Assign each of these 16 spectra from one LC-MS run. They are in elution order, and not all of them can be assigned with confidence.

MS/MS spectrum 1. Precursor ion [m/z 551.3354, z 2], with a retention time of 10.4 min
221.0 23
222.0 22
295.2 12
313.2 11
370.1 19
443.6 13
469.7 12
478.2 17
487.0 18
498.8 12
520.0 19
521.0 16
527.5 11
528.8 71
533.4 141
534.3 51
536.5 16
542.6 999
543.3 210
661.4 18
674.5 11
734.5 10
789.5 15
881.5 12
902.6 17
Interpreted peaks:
| m/z | ion |
|---|---|
| 221.0 | b4++ |
| 542.6 | parent-H2O++ |
| 543.3 | parent-NH3++ |
Proposed sequence: QAIKDTIK[Carbamidomethyl]K - 0.50; alternatively QAIKD[Carbamidomethyl]TIKK - 0.15; alternatively QAIK[Carbamidomethyl]DTIKK - 0.05
The site of the modification is ambiguous.

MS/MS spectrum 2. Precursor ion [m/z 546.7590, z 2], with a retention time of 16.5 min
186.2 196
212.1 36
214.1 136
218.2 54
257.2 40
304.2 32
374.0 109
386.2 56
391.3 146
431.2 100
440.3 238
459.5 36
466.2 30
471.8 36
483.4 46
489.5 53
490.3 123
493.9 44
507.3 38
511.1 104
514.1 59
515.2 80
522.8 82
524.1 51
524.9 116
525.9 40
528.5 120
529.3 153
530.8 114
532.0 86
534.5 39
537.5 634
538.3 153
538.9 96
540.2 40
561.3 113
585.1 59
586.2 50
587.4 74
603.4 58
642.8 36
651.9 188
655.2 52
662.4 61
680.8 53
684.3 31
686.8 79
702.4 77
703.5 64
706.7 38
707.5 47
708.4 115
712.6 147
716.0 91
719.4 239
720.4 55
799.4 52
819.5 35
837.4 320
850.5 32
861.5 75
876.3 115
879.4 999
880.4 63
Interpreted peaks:
| m/z | ion |
|---|---|
| 186.2 | a2 |
| 214.1 | b2 |
| 304.2 | y2 |
| 374.0 | b3 |
| 391.3 | y3 |
| 431.2 | b4 |
| 440.3 | y8++ |
| 490.3 | y4 |
| 514.1 | b5-H2O |
| 537.5 | parent-H2O++ |
| 561.3 | y5 |
| 662.4 | y6 |
| 684.3 | b7-H2O |
| 719.4 | y7 |
| 720.4 | y7 isotope |
| 879.4 | y8 |
| 880.4 | y8 isotope |
Proposed sequence: [Carbamidomethyl]-GVC[Carbamidomethyl]GTAVSER - 0.85

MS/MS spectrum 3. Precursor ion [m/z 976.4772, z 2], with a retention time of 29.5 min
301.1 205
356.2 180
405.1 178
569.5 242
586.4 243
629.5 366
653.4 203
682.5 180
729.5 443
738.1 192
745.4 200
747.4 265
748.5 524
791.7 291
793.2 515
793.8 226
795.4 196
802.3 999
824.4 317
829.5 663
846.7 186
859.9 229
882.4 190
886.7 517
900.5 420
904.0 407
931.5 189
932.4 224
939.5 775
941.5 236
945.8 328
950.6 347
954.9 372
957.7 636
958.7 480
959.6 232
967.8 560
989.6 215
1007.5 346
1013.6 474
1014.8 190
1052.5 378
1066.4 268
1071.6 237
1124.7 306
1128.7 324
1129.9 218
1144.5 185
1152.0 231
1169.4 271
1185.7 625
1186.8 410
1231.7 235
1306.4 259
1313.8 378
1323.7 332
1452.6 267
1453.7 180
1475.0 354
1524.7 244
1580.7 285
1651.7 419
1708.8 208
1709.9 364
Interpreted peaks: no assignments
Proposed sequence: none found

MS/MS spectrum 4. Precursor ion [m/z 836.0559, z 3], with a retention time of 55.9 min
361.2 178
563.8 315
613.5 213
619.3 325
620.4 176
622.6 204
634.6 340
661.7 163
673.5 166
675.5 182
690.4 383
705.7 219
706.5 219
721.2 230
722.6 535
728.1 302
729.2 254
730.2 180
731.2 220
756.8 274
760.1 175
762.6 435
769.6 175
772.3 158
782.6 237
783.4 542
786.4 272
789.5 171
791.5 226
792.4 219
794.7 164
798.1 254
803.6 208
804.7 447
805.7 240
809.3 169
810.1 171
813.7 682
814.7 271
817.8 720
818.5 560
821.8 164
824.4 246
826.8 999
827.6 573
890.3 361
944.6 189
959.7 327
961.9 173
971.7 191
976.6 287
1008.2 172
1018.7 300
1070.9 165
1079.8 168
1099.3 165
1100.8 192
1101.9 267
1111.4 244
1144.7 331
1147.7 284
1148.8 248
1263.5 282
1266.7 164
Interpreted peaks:
| m/z | ion |
|---|---|
| 361.2 | y3 |
| 613.5 | b11-H2O++ |
| 622.6 | b11++ |
| 675.5 | y6 |
| 794.7 | b15++ |
| 804.7 | y7 |
| 805.7 | y7 isotope |
| 944.6 | b8 |
| 976.6 | y9 |
| 1008.2 | b19-H2O++ |
| 1111.4 | y21++ |
| 1144.7 | b10 |
| 1263.5 | y12 |
Proposed sequence: [Carbamidomethyl]-VEVTKDNTTVVDGDGDENSIDAR - 0.50; alternatively VEVTK[Carbamidomethyl]DNTTVVDGDGDENSIDAR - 0.10
The site of the modification is ambiguous.

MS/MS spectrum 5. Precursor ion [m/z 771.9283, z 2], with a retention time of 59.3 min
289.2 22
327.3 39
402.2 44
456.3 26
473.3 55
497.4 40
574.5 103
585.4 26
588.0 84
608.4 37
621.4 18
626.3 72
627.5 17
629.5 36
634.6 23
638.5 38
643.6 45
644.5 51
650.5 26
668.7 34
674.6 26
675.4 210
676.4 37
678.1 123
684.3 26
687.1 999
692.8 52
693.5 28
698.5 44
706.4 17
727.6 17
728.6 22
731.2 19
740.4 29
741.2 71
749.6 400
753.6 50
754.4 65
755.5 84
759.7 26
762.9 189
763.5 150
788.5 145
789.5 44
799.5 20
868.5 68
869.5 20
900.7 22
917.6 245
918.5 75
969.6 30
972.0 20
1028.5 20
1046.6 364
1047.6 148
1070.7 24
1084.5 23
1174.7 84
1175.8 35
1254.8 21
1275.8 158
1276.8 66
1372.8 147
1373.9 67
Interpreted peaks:
| m/z | ion |
|---|---|
| 289.2 | y2 |
| 402.2 | y3 |
| 456.3 | y4-NH3 |
| 473.3 | y4 |
| 497.4 | b4 |
| 574.5 | y5 |
| 588.0 | y10++ |
| 608.4 | b5-H2O |
| 626.3 | b5 |
| 627.5 | b5 isotope |
| 638.5 | y11++ |
| 675.4 | y6 |
| 676.4 | y6 isotope |
| 678.1 | y12-H2O++ |
| 687.1 | y12++ |
| 755.5 | b6 |
| 762.9 | parent-H2O++ |
| 788.5 | y7 |
| 789.5 | y7 isotope |
| 868.5 | b7 |
| 869.5 | b7 isotope |
| 917.6 | y8 |
| 918.5 | y8 isotope |
| 969.6 | b8 |
| 1028.5 | y9-H2O |
| 1046.6 | y9 |
| 1047.6 | y9 isotope |
| 1070.7 | b9 |
| 1174.7 | y10 |
| 1175.8 | y10 isotope |
| 1254.8 | b11 |
| 1275.8 | y11 |
| 1276.8 | y11 isotope |
| 1372.8 | y12 |
| 1373.9 | y12 isotope |
Proposed sequence: [Carbamidomethyl]-IPTKEEITTAINR - 0.85

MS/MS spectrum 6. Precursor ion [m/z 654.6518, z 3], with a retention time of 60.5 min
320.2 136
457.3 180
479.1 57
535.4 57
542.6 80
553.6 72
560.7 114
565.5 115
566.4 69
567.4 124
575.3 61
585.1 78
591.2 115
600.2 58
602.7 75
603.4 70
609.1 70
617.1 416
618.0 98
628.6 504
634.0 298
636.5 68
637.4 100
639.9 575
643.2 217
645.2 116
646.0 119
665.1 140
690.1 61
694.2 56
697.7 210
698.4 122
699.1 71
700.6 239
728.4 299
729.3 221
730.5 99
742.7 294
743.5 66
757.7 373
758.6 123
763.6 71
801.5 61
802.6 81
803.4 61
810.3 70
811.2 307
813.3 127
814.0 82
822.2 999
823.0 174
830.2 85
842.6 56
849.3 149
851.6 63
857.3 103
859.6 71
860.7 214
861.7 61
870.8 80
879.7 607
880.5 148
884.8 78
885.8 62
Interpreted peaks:
| m/z | ion |
|---|---|
| 320.2 | b2 |
| 457.3 | y4 |
| 585.1 | y10++ |
| 617.1 | b5-NH3 |
| 618.0 | b5-NH3 isotope |
| 665.1 | y11++ |
| 700.6 | y12++ |
| 757.7 | y13++ |
| 822.2 | y14++ |
| 879.7 | y15++ |
Proposed sequence: [Carbamidomethyl]-FDENAC[Carbamidomethyl]VIIRDDKGPR - 0.80

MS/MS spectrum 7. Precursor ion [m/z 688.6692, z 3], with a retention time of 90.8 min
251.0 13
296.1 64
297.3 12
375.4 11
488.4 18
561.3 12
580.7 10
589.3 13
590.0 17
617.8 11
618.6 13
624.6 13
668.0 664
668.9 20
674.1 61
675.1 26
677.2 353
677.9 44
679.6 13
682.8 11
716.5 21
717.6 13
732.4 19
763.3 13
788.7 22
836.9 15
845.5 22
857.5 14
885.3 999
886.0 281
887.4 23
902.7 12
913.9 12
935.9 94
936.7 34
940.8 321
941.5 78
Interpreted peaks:
| m/z | ion |
|---|---|
| 845.5 | b15++ |
Proposed sequence: AEERN[Deamidated]DDLYAGIDLINNK - 0.15; alternatively AEERNDDLYAGIDLIN[Deamidated]NK - 0.10; alternatively AEERNDDLYAGIDLINN[Deamidated]K - 0.05
The site of the modification is ambiguous.

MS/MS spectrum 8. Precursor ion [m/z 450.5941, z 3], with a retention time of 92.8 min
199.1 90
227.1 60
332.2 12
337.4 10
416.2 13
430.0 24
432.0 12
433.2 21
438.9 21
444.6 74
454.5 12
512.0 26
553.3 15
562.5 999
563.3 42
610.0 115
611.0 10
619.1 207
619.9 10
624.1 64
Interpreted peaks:
| m/z | ion |
|---|---|
| 199.1 | a2 |
| 227.1 | b2 |
| 444.6 | parent-H2O+++ |
| 512.0 | y8++ |
| 562.5 | y9++ |
| 610.0 | y10-H2O++ |
| 619.1 | y10++ |
Proposed sequence: LLTDAYK[Carbamidomethyl]DLLK - 0.45; alternatively LLTDAYKD[Carbamidomethyl]LLK - 0.15; alternatively LLTDAYKDLLK[Carbamidomethyl] - 0.05; alternatively LLTD[Carbamidomethyl]AYKDLLK - 0.05
The site of the modification is ambiguous.

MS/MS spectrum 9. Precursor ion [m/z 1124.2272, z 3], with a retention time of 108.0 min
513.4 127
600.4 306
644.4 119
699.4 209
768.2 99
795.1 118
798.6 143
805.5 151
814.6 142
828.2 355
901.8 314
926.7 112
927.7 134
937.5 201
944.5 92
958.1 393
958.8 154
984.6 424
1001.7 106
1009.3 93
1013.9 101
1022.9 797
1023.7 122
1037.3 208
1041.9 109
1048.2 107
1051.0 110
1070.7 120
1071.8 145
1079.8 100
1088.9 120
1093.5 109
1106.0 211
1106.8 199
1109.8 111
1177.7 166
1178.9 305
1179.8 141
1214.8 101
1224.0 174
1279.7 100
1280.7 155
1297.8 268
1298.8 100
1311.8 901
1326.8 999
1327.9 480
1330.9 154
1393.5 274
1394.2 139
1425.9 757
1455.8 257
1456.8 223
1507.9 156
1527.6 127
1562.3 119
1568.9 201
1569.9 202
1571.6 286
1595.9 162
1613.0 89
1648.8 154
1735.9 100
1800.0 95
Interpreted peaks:
| m/z | ion |
|---|---|
| 699.4 | b6 |
| 828.2 | b14++ |
| 901.8 | b15++ |
| 958.1 | b16++ |
| 1022.9 | b17++ |
| 1037.3 | y19++ |
| 1279.7 | y23++ or b11-H2O |
| 1280.7 | b11-NH3 |
| 1297.8 | b11 |
| 1298.8 | b11 isotope |
| 1326.8 | y13 |
| 1327.9 | y13 isotope |
| 1393.5 | y25++ |
| 1455.8 | y14 |
| 1456.8 | y14 isotope |
| 1527.6 | b27++ |
| 1568.9 | y15 |
| 1569.9 | y15 isotope |
Proposed sequence: TQQNINILKEDGYHFIEPGSGFLAC[Carbamidomethyl]GYVAK via the M+1 peak - 0.70; alternatively TQQNIN[Deamidated]ILKEDGYHFIEPGSGFLAC[Carbamidomethyl]GYVAK - 0.10; alternatively TQQN[Deamidated]INILKEDGYHFIEPGSGFLAC[Carbamidomethyl]GYVAK - 0.05
The 1 Da shift has two readings: isotope or deamidation.

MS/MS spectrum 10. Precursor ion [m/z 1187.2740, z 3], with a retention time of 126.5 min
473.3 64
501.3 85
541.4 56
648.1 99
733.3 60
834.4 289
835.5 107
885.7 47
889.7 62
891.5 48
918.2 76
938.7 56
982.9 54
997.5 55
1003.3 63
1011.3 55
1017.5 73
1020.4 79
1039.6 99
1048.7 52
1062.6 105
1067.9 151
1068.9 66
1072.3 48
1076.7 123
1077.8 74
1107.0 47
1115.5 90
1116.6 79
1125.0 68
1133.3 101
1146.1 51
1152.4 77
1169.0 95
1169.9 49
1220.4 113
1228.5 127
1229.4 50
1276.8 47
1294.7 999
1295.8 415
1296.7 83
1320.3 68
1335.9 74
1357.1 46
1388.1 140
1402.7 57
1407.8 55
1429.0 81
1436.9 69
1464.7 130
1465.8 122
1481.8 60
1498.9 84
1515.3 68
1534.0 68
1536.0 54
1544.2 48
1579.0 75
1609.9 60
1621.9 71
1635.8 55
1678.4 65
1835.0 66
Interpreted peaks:
| m/z | ion |
|---|---|
| 541.4 | y4 |
| 648.1 | y11++ |
| 834.4 | y7 |
| 835.5 | y7 isotope |
| 918.2 | b18++ |
| 1017.5 | y9-NH3 |
| 1067.9 | b21-H2O++ or b21-NH3++ |
| 1076.7 | b21++ |
| 1133.3 | b22++ |
| 1294.7 | y11 |
| 1295.8 | y11 isotope |
| 1388.1 | y25++ |
| 1407.8 | y12 |
| 1436.9 | b14 |
| 1464.7 | y13 |
| 1465.8 | y13 isotope |
| 1635.8 | b31++ |
| 1835.0 | b18 |
Proposed sequence: INTTGGQIHGITQDGLDIFLGIPYAEPPVHDNR via the M+1 peak - 0.85

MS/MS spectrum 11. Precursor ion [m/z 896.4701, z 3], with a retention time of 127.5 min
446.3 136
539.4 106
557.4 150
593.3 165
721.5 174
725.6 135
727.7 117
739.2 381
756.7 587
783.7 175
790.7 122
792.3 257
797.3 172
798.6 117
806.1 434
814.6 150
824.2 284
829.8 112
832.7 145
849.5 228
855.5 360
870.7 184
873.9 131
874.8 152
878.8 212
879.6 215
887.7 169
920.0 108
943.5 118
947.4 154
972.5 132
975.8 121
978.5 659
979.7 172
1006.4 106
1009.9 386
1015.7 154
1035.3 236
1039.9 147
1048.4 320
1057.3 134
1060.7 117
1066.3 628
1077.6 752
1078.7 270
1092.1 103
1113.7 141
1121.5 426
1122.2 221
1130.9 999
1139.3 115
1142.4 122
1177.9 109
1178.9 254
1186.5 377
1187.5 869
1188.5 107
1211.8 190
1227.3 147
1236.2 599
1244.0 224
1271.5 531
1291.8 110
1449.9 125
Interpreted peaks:
| m/z | ion |
|---|---|
| 446.3 | y4 |
| 539.4 | b5-H2O or y9++ |
| 557.4 | b5 |
| 593.3 | y5 |
| 721.5 | y6 |
| 739.2 | y12++ |
| 756.7 | b13++ |
| 806.1 | b14++ |
| 824.2 | y14++ |
| 829.8 | y21+++ |
| 849.5 | y7 |
| 855.5 | b15++ |
| 920.0 | b16++ |
| 978.5 | y8 |
| 979.7 | y8 isotope |
| 1009.9 | y17++ |
| 1048.4 | b18++ |
| 1066.3 | y18++ |
| 1077.6 | y9 |
| 1078.7 | y9 isotope |
| 1121.5 | b19++ |
| 1130.9 | y19++ |
| 1186.5 | b20++ |
| 1187.5 | y20++ |
| 1211.8 | b11 |
| 1244.0 | y21++ |
| 1271.5 | b22++ |
| 1291.8 | y11 |
Proposed sequence: SNILELNEQGIK[Carbamidomethyl]DVVEQQFEVAK - 0.60; alternatively SNILELNEQGIKD[Carbamidomethyl]VVEQQFEVAK - 0.10
The site of the modification is ambiguous.

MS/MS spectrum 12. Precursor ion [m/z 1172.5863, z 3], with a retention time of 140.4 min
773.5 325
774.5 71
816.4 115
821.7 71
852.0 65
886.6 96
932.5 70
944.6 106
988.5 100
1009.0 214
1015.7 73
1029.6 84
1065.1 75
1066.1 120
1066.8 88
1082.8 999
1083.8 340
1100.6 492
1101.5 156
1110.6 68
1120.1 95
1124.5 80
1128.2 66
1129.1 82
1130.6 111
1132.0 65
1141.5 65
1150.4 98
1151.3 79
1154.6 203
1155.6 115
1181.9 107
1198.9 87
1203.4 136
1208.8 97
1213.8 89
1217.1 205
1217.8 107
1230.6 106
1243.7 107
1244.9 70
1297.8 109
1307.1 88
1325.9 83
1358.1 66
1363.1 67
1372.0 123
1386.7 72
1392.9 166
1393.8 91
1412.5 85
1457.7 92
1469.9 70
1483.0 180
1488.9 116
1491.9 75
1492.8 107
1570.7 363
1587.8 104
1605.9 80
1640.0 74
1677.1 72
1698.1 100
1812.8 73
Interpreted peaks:
| m/z | ion |
|---|---|
| 773.5 | y7 |
| 774.5 | y7 isotope |
| 886.6 | y8 |
| 932.5 | b8 |
| 1029.6 | b9-NH3 |
| 1082.8 | y10 |
| 1083.8 | y10 isotope |
| 1110.6 | b19++ |
| 1141.5 | b10-H2O |
| 1181.9 | y11 |
| 1208.8 | b21-H2O++ |
| 1217.8 | b21++ |
| 1457.7 | y26++ |
| 1483.0 | y14 |
| 1570.7 | y28++ |
Proposed sequence: M[Oxidation]DLPESQDNLN[Deamidated]LFKEEIGEDVPVIPVSTITR - 0.50; alternatively M[Oxidation]DLPESQDN[Deamidated]LNLFKEEIGEDVPVIPVSTITR - 0.25; alternatively M[Oxidation]DLPESQDNLNLFKEEIGEDVPVIPVSTITR via the M+1 peak - 0.05

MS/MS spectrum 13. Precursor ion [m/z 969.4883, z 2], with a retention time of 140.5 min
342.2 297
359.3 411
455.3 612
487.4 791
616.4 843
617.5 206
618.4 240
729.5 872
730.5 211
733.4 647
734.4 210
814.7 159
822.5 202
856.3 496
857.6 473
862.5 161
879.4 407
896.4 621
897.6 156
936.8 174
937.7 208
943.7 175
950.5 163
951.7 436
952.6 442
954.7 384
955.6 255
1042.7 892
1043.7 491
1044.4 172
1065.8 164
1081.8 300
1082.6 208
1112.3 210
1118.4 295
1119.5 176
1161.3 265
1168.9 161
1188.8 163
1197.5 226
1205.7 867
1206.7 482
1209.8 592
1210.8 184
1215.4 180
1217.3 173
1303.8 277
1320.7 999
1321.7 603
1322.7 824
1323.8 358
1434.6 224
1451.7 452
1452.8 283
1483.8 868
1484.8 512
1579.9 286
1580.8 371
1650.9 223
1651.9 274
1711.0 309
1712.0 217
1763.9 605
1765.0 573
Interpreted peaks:
| m/z | ion |
|---|---|
| 342.2 | b3 |
| 359.3 | y3 |
| 455.3 | b4 |
| 487.4 | y4 |
| 616.4 | y5 |
| 617.5 | y5 isotope |
| 618.4 | b5 |
| 729.5 | y6 |
| 730.5 | y6 isotope |
| 733.4 | b6 |
| 734.4 | b6 isotope |
| 856.3 | y14++ |
| 857.6 | y7 |
| 879.4 | b7-NH3 |
| 896.4 | b7 |
| 897.6 | b7 isotope |
| 950.5 | b8-NH3 |
| 1042.7 | y9 |
| 1043.7 | y9 isotope |
| 1205.7 | y10 |
| 1206.7 | y10 isotope |
| 1320.7 | y11 |
| 1321.7 | y11 isotope |
| 1322.7 | b11 |
| 1323.8 | b11 isotope |
| 1434.6 | b12-NH3 |
| 1451.7 | b12 |
| 1452.8 | b12 isotope |
| 1483.8 | y12 |
| 1484.8 | y12 isotope |
| 1579.9 | b13 |
| 1650.9 | b14 |
| 1651.9 | b14 isotope |
| 1711.0 | y14 |
| 1712.0 | y14 isotope |
| 1763.9 | b15 |
| 1765.0 | b15 isotope |
Proposed sequence: [Carbamidomethyl]-AVNLYDYANQLEQALR - 0.75

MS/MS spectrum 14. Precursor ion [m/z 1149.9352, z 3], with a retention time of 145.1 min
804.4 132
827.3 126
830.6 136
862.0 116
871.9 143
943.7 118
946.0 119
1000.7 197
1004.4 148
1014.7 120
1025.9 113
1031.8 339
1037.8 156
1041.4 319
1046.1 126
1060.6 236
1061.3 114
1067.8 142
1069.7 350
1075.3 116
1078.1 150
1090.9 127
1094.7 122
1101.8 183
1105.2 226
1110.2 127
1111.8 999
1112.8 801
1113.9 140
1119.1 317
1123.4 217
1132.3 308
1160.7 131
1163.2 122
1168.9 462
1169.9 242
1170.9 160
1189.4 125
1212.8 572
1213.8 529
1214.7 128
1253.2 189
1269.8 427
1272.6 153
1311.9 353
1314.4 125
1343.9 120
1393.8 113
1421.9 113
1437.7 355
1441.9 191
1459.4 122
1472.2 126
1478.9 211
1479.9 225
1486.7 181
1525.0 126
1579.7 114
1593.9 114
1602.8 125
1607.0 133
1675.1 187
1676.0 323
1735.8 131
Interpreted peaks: no assignments
Proposed sequence: no peptide assigned

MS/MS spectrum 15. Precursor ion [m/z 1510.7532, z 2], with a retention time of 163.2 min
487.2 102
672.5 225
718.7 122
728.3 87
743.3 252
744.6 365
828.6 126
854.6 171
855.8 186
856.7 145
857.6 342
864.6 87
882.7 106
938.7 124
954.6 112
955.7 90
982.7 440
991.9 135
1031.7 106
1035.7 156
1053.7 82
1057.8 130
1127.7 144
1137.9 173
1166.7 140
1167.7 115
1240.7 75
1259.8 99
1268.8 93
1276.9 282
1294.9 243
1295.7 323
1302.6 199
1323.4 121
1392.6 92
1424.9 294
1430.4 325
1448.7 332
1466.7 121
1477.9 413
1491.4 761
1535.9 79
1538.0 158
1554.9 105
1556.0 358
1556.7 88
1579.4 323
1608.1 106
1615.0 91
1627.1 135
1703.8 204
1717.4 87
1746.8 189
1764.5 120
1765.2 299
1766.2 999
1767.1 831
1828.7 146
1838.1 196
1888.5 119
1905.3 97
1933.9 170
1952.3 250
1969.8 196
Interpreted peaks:
| m/z | ion |
|---|---|
| 672.5 | b6 |
| 743.3 | b7 |
| 828.6 | a8 |
| 864.6 | y7-NH3 |
| 982.7 | y8 |
| 1035.7 | y9-H2O |
| 1053.7 | y9 |
| 1166.7 | y10 |
| 1276.9 | y11-H2O |
| 1294.9 | y11 |
| 1466.7 | b14 |
| 1554.9 | y13 |
| 1765.2 | y15 |
| 1838.1 | b17-NH3 |
Proposed sequence: [Carbamidomethyl]-VTTAIEAIVDDAPIMEQIATDFLETTR - 0.40

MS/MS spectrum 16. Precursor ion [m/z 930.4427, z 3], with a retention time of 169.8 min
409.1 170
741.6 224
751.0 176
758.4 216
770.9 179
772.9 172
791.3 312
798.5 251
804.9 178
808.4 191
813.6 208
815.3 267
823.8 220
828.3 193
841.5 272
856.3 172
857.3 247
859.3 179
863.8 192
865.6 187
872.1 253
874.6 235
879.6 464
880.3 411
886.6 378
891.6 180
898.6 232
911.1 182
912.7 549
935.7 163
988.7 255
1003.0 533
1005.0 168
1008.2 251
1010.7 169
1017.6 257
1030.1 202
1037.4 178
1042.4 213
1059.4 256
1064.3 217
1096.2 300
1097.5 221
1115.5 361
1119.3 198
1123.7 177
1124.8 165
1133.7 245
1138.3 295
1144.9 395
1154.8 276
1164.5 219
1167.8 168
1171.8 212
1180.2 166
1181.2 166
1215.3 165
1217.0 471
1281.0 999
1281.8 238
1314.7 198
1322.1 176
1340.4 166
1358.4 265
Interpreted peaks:
| m/z | ion |
|---|---|
| 409.1 | y3 |
| 758.4 | y6 |
| 808.4 | b14++ |
| 815.3 | y14++ |
| 879.6 | y15++ |
| 1003.0 | y17++ |
| 1059.4 | y9 |
| 1217.0 | y21++ |
| 1281.0 | y22++ |
| 1322.1 | b23++ |
Proposed sequence: VEEGQEIFVEKLDVN[Deamidated]EGDTFTFDK - 0.50

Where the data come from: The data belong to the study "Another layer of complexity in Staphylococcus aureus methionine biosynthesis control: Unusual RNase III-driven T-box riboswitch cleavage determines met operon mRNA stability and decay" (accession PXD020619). Sample origin: Staphylococcus aureus subsp. aureus str. Newman. Sample conditions: strain: Newman; material: cells; medium: chemically defined medium without methionine; treatment: methionine addition after methionine deprivation; dose: 10 mM methionine; time: 240 min after methionine addition; method: Orbitrap Elite, label-free. The proteins had been digested by trypsin. Fragmentation mode: CID. Low-resolution MS/MS; allow 0.5 m/z on fragment masses.